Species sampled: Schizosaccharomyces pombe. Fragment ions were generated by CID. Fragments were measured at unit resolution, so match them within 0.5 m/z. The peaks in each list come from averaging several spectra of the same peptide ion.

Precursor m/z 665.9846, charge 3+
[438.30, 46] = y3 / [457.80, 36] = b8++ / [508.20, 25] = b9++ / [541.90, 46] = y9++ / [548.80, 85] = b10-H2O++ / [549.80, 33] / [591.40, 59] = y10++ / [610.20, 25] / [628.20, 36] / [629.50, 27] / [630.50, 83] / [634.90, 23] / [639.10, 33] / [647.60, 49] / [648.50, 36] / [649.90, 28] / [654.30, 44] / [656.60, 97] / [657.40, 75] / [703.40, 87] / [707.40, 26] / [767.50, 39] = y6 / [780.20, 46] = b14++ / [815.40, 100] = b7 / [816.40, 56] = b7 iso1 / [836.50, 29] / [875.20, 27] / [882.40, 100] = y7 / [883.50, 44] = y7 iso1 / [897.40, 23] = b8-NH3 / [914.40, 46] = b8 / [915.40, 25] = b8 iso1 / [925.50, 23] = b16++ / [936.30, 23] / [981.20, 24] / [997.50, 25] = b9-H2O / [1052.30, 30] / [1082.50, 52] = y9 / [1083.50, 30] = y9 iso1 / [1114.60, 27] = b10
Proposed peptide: IDEETNIVTVDDDVYQK (0.90)
Molecular formula: C85H134N20O35
Calculated monoisotopic mass: 1994.9320 Da
Intensity explained: 53%
Source protein: Acetyl-CoA carboxylase (cut6, P78820)
Organism: Schizosaccharomyces pombe
Order taken from the database: I1-I7, D12-V14, Y15-Q16